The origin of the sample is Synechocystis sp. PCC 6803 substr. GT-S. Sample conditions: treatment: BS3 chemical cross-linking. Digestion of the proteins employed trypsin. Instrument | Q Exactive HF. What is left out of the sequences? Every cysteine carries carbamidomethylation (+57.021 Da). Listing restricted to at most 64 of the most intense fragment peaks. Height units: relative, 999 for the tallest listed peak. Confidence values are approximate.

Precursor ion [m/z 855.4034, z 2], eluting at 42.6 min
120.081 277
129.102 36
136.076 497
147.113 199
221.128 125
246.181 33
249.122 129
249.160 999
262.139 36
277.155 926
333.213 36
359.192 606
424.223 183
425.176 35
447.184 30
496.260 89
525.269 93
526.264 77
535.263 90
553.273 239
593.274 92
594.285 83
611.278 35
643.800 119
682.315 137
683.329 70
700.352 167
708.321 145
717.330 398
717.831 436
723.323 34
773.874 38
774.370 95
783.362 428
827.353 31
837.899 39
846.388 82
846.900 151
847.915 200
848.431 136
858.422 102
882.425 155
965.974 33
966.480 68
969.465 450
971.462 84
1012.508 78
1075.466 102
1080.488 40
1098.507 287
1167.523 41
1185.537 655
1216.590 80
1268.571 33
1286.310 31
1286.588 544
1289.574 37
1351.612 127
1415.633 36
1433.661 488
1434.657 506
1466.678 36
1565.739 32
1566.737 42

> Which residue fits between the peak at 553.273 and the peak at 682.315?
A residue mass of 129.043, that of glutamate (E), matches the observed gap of 129.042.

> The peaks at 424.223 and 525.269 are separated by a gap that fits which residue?
It works out to 101.046, which fits threonine (T) (residue mass 101.048).

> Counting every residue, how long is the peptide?
15 amino acid residues.

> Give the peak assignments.
147.113: y1 +K | 262.139: y2 +D | 359.192: y3 +P | 553.273: y5 +GH | 682.315: y6 +E | 783.362: y7 +T | 882.425: y8 +V | 969.465: y9 +S | 1098.507: y10 +E | 1185.537: y11 +S | 593.274: y11²⁺ | 1286.588: y12 +T | 643.800: y12²⁺ | 1433.661: y13 +F | 717.330: y13²⁺ | 773.874: y14²⁺ +L | 277.155: b2 +YL | 424.223: b3 +F | 525.269: b4 +T | 1351.612: b12 | 129.102: y1-H2O | 535.263: y5-H2O | 1080.488: y10-H2O | 1167.523: y11-H2O | 1268.571: y12-H2O | 1415.633: y13-H2O | 708.321: y13-H2O²⁺ | 594.285: b5-H2O | 249.160: a2 | 846.900: parent-NH3²⁺ | 221.128: int(FT-CO) | 249.122: int(FT) | 425.176: int(TEGH) | 120.081: imm F | 136.076: imm Y | 717.831: y13²⁺ 13C | 1434.657: y13 13C

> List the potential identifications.
  YLFTSESVTEGHPDK | very strong, 99%

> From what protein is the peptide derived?
S-adenosylmethionine synthase (metK, P72871), residues 11 to 25.

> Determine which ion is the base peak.
m/z: 249.160 | Ion: a2 | Description: the first 2 residues (YL), charge 1+, minus CO

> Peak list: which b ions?
b2, b3, b4 and b12.